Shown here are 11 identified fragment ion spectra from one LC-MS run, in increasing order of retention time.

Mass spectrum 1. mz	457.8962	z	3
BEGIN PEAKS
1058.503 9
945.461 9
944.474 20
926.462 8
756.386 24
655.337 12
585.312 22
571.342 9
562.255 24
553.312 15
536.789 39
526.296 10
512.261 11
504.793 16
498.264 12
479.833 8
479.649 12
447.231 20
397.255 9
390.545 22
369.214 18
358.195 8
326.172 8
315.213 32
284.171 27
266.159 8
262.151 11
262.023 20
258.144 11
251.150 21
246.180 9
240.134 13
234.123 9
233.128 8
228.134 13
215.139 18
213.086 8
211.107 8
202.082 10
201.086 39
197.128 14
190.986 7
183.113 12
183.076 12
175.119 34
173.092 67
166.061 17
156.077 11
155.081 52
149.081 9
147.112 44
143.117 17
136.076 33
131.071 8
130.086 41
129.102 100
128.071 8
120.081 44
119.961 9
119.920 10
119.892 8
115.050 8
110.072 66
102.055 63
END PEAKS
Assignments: y1 +K = 147.112 | y2 +H = 284.171 | y3 +L = 397.255 | y4 +E = 526.296 | y5 +E = 655.337 | y6 +T = 756.386 | y8 +ST = 944.474 | y9 +N = 1058.503 | b2 +AE = 201.086 | y1-H2O = 129.102 | y1-NH3 = 130.086 | y2-H2O = 266.159 | y8-H2O = 926.462 | b2-H2O = 183.076 | a2 = 173.092 | immonium E = 102.055 | immonium H = 110.072
Hits:
1. AELNSTTEELHK - near certain, 99%

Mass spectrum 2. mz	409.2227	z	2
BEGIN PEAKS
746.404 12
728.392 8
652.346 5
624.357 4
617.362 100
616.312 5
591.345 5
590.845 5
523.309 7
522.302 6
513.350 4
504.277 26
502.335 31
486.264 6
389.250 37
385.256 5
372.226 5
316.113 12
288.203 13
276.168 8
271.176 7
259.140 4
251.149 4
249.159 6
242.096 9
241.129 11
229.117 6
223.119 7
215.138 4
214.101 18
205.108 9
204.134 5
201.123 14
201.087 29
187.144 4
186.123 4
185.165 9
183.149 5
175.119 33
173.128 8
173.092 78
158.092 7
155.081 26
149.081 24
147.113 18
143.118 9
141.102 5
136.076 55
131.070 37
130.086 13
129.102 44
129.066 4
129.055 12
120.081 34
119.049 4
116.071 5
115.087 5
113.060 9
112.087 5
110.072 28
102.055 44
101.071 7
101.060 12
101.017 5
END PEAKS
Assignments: y2 +RL = 288.203 | y3 +T = 389.250 | y4 +I = 502.335 | y5 +D = 617.362 | y6 +E = 746.404 | b2 +AE = 201.087 | b3 +D = 316.113 | y2-NH3 = 271.176 | y3-NH3 = 372.226 | y6-H2O = 728.392 | a2 = 173.092 | DITR internal = 486.264 | immonium E = 102.055 | immonium R-NH3 = 112.087
Hits:
1. AEDITRL - near certain, 99%

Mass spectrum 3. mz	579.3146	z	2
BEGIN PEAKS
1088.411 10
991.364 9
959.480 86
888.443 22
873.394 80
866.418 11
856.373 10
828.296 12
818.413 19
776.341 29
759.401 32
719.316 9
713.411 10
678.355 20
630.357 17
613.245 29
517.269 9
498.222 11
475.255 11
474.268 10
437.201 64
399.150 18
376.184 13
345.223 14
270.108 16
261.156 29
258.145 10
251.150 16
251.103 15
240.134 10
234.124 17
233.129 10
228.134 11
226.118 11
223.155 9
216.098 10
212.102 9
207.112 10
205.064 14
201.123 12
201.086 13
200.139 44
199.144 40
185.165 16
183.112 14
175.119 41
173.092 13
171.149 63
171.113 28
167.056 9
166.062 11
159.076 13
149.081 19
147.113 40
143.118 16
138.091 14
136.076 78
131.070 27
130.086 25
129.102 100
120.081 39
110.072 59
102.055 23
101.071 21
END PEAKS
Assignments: y1 +R = 175.119 | y4 +ENV = 517.269 | y5 +L = 630.357 | y6 +E = 759.401 | y7 +E = 888.443 | y8 +A = 959.480 | b2 +VV = 199.144 | a2 = 171.149 | immonium E = 102.055
Hits:
1. VVAEELENVR - near certain, 99%

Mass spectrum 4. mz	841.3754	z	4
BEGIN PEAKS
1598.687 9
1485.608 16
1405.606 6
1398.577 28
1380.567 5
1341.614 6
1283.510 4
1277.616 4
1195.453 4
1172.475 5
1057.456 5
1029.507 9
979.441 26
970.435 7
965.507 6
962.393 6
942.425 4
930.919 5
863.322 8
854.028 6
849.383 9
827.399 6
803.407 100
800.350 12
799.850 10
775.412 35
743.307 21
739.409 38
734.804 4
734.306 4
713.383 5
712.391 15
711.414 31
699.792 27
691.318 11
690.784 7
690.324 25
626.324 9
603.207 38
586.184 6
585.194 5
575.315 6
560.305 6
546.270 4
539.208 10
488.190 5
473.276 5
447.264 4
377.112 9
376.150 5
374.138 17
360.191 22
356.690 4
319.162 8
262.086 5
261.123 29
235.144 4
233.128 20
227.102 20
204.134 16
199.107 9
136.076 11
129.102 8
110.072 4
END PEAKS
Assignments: y2 +GK = 204.134 | y3 +D = 319.162 | y5 +QK = 575.315 | y6++ +H = 356.690 | y7 +D = 827.399 | y8 +D = 942.425 | y9 +D = 1057.456 | y10 +D = 1172.475 | y12 +PE = 1398.577 | y12++ = 699.792 | y13 +S = 1485.608 | y13++ = 743.307 | y14 +L = 1598.687 | y14++ = 799.850 | y15++ +V = 849.383 | y16++ +Y = 930.919 | y17++ +P = 979.441 | y22+++ = 854.028 | b4 = 546.270 | b6 +SG = 690.324 | b7 +L = 803.407 | b9 +PE = 1029.507 | b12 +M[Oxidation]ND = 1405.606 | y1-H2O = 129.102 | y11-H2O = 1283.510 | y12-H2O = 1380.567 | y12-H2O++ = 690.784 | y13-H2O++ = 734.306 | y17-H2O++ = 970.435 | b6-CH4SO = 626.324 | b7-CH4SO = 739.409 | b9-CH4SO = 965.507 | b12-CH4SO = 1341.614 | a7 = 775.412 | PE-CO internal = 199.107 | PE internal = 227.102 | PY-CO internal = 233.128 | PY internal = 261.123 | M[Oxidation]N internal = 262.086 | PYV internal = 360.191 | PEM[Oxidation] internal = 374.138 | DPY internal = 376.150 | M[Oxidation]ND internal = 377.112 | PYVL internal = 473.276 | PYVLS internal = 560.305 | PEM[Oxidation]ND internal = 603.207 | immonium H = 110.072 | immonium Y = 136.076 | y13-H2O++ iso1 = 734.804 | y14++ iso1 = 800.350
Hits:
1. RM[Oxidation]LESGLPEM[Oxidation]NDPYVLSPEDDDDHQKDGK - near certain, 99%

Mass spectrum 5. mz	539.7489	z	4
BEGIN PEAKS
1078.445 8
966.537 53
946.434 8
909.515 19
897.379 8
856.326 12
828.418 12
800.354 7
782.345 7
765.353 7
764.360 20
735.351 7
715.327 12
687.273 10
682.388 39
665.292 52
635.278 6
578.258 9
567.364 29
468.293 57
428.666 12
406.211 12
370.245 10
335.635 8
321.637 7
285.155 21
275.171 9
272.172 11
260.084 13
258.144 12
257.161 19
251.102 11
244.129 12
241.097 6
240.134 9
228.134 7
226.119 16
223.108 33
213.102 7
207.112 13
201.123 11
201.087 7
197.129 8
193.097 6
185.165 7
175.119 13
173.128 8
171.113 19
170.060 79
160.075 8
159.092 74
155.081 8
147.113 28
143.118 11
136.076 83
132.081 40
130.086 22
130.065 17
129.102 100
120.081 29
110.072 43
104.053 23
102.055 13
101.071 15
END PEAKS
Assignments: y1 +K = 147.113 | y2 +Q = 275.171 | y3 +M = 406.211 | y5 +GD = 578.258 | y6 +S = 665.292 | y7 +V = 764.360 | y13++ = 735.351 | y1-H2O = 129.102 | y1-NH3 = 130.086 | y2-H2O = 257.161 | y2-NH3 = 258.144 | VSG-H2O internal = 226.119 | VSG internal = 244.129 | immonium Q = 101.071 | immonium E = 102.055 | immonium M = 104.053 | immonium H = 110.072 | immonium Y = 136.076 | immonium W = 159.092
Hits:
1. WAEYHADIYDKVSGDMQK - very likely, 90%
Likely interfering peptide: IGGGIDVPVPR (2+), giving b2 = 171.113 | y1 = 175.119 | b3 = 228.134 | y2 = 272.172 | b4 = 285.155 | y4 = 468.293 | y5 = 567.364 | y6 = 682.388 | y9 = 909.515 | y10 = 966.537

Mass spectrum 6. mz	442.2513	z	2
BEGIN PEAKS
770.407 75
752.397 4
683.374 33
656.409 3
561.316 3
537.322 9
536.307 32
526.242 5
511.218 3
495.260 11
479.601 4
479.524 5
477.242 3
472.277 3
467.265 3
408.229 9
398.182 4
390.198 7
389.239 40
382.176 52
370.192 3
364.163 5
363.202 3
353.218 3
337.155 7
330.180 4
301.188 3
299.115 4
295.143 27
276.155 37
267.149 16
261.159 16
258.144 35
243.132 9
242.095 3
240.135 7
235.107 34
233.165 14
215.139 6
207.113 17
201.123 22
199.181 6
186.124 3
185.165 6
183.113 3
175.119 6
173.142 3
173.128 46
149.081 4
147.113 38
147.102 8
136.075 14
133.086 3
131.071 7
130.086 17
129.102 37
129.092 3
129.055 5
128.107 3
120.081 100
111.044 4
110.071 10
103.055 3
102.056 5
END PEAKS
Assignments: y1 +K = 147.113 | y2 +E = 276.155 | y3 +L = 389.239 | y4 +F = 536.307 | y5 +F = 683.374 | y6 +S = 770.407 | b2 +IS = 201.123 | b4 +FF = 495.260 | y1-H2O = 129.102 | y1-NH3 = 130.086 | y2-H2O = 258.144 | y6-H2O = 752.397 | b2-H2O = 183.113 | b3-H2O = 330.180 | a2 = 173.128 | a4 = 467.265 | SF-CO internal = 207.113 | LE-CO internal = 215.139 | FL-CO internal = 233.165 | SF internal = 235.107 | LE internal = 243.132 | FL internal = 261.159 | FF-CO internal = 267.149 | FF internal = 295.143 | SFF-H2O internal = 364.163 | SFF internal = 382.176 | FLE internal = 390.198 | FFL internal = 408.229 | immonium E = 102.056 | immonium F = 120.081
Hits:
1. ISFFLEK - near certain, 99%

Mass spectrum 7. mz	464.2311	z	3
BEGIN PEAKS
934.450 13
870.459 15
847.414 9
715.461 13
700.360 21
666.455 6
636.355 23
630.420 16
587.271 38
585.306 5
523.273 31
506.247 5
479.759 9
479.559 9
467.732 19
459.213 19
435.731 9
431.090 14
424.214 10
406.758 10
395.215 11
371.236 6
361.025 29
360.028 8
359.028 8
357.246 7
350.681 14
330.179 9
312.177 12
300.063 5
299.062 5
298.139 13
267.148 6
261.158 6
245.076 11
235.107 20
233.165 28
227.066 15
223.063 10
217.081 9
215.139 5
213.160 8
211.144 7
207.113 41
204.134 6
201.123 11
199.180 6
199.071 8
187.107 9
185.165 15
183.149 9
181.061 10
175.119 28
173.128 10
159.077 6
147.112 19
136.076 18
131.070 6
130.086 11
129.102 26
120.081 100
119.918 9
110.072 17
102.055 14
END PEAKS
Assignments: y1 +R = 175.119 | y2 +H = 312.177 | y3 +M[Oxidation] = 459.213 | y4 +Q = 587.271 | y5 +I = 700.360 | y5++ = 350.681 | y6 +F = 847.414 | y6++ = 424.214 | y7 +S = 934.450 | y7++ = 467.732 | b2 +ED = 245.076 | y3-CH4SO = 395.215 | y4-CH4SO = 523.273 | y5-CH4SO = 636.355 | y7-CH4SO = 870.459 | y7-CH4SO++ = 435.731 | b2-H2O = 227.066 | a1 = 102.055 | a2 = 217.081 | immonium H = 110.072 | immonium F = 120.081
Hits:
1. EDVLSFIQM[Oxidation]HR - near certain, 99%

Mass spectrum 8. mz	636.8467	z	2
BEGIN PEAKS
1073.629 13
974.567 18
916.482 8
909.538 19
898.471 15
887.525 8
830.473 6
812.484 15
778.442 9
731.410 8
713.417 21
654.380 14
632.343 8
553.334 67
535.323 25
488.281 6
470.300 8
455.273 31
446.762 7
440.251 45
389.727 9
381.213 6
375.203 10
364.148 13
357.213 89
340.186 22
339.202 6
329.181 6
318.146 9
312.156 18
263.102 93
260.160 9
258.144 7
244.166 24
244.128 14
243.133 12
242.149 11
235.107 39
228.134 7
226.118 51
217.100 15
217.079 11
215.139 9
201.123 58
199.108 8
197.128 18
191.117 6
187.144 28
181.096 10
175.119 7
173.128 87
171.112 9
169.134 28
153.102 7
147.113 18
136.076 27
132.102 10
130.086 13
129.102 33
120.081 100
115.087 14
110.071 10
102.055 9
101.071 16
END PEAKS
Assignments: y1 +L = 132.102 | y2 +Q = 260.160 | y3 +P = 357.213 | y4 +L = 470.300 | y6 +DK = 713.417 | y7 +V = 812.484 | y8 +P = 909.538 | y8++ = 455.273 | b2 +FD = 263.102 | b3 +T = 364.148 | b8 = 916.482 | y2-H2O = 242.149 | y2-NH3 = 243.133 | y3-H2O = 339.202 | y3-NH3 = 340.186 | y8-NH3++ = 446.762 | b8-H2O = 898.471 | a2 = 235.107 | PVD internal = 312.156 | PVDK internal = 440.251 | PVDKL internal = 553.334 | immonium Q = 101.071 | immonium F = 120.081
Hits:
1. FDTPVDKLPQL - near certain, 99%

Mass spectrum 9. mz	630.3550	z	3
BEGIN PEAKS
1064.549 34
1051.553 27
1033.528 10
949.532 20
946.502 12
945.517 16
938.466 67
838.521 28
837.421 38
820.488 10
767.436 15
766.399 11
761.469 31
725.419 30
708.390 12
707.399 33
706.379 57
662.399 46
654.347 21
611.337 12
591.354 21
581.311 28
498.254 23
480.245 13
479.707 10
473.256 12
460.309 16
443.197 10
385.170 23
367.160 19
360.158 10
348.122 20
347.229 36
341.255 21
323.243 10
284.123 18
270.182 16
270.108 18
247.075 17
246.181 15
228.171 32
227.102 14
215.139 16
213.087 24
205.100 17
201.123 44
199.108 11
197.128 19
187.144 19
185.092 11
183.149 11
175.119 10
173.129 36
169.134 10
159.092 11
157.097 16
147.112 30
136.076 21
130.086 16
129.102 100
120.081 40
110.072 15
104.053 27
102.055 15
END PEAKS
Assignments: y1 +K = 147.112 | y2 +V = 246.181 | y3 +T = 347.229 | y4 +L = 460.309 | y5 +M = 591.354 | y6 +D = 706.379 | y7 +M = 837.421 | y8 +T = 938.466 | y9 +L = 1051.553 | b2 +VK = 228.171 | b3 +I = 341.255 | b7 = 725.419 | y1-H2O = 129.102 | y1-NH3 = 130.086 | b3-H2O = 323.243 | b7-NH3 = 708.390 | b8-H2O = 820.488 | PEG internal = 284.123 | TMD internal = 348.122 | DML internal = 360.158 | PEGT internal = 385.170 | PEGTI internal = 498.254 | PEGTIL internal = 611.337 | immonium E = 102.055 | immonium M = 104.053
Hits:
1. VKIPEGTILTMDMLTVK - near certain, 99%

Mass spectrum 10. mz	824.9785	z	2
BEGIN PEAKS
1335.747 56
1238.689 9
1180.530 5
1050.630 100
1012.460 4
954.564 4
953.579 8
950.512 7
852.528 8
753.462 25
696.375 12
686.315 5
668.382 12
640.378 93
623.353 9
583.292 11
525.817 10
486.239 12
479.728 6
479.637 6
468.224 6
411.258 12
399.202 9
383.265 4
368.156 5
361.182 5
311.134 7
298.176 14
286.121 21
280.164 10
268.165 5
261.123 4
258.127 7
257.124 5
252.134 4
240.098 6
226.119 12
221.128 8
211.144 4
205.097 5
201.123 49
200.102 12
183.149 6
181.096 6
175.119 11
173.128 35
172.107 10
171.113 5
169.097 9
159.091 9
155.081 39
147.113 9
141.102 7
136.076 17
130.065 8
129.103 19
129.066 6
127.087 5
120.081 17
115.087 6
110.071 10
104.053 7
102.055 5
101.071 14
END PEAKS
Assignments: y1 +R = 175.119 | y6 = 640.378 | y7 +I = 753.462 | y8 +V = 852.528 | y9 +T = 953.579 | y10 +P = 1050.630 | y10++ = 525.817 | y12 +GM = 1238.689 | y13 +P = 1335.747 | y13++ = 668.382 | b2 +TV = 201.123 | b4 +IP = 411.258 | b7 +GMP = 696.375 | y6-NH3 = 623.353 | a2 = 173.128 | a4 = 383.265 | PG-CO internal = 127.087 | PG internal = 155.081 | GL internal = 171.113 | IP-CO internal = 183.149 | IP internal = 211.144 | PPG internal = 252.134 | IPG internal = 268.165 | PTV-H2O internal = 280.164 | PGM internal = 286.121 | PTV internal = 298.176 | PGMPTV internal = 583.292 | immonium M = 104.053
Hits:
1. TVIPGMPTVIPPGLTR - near certain, 99%

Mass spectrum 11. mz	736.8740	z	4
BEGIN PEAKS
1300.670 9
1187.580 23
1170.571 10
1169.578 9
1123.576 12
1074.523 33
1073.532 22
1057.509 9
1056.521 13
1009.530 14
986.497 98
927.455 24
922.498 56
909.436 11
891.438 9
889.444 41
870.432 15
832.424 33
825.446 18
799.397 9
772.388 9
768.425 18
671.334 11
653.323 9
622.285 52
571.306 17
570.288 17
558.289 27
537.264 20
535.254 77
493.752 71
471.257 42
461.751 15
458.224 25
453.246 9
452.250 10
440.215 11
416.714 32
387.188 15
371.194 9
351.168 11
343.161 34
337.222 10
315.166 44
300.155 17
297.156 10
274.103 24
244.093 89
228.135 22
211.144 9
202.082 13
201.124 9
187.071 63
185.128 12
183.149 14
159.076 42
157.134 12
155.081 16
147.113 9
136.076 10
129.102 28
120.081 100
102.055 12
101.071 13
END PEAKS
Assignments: y1 +K = 147.113 | y3 +GM[Oxidation] = 351.168 | y5 +PS = 535.254 | y6 +S = 622.285 | y8 +PL = 832.424 | y8++ = 416.714 | y9 +G = 889.444 | y10 +P = 986.497 | y10++ = 493.752 | y11 +S = 1073.532 | y11++ = 537.264 | y12 +N = 1187.580 | b2 +DA = 187.071 | b3 +G = 244.093 | b4 +V = 343.161 | b7 +GGL = 570.288 | b8 +T = 671.334 | b9 +Q = 799.397 | b10 +A = 870.432 | b11 +G = 927.455 | b12 +F = 1074.523 | y1-H2O = 129.102 | y5-CH4SO = 471.257 | y6-CH4SO = 558.289 | y8-CH4SO = 768.425 | y9-CH4SO = 825.446 | y10-CH4SO = 922.498 | y10-CH4SO++ = 461.751 | y11-CH4SO = 1009.530 | y12-CH4SO = 1123.576 | b8-H2O = 653.323 | b11-H2O = 909.436 | b12-H2O = 1056.521 | b13-NH3 = 1170.571 | a2 = 159.076 | a4 = 315.166 | PG internal = 155.081 | LA-CO internal = 157.134 | PL-CO internal = 183.149 | LA internal = 185.128 | LS internal = 201.124 | NS internal = 202.082 | PL internal = 211.144 | LN internal = 228.135 | SGE internal = 274.103 | GEL internal = 300.155 | GELA internal = 371.194 | LSGE internal = 387.188 | PGPLS internal = 452.250 | immonium Q = 101.071 | immonium E = 102.055 | immonium F = 120.081
Hits:
1. DAGVGGLTQAGFLSGELALNSPGPLSPSGM[Oxidation]K - near certain, 99%

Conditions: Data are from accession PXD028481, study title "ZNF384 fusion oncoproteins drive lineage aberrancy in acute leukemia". Species sampled: Homo sapiens. Peptides were generated by digestion with trypsin. Instrument = Q Exactive; fragmentation = HCD.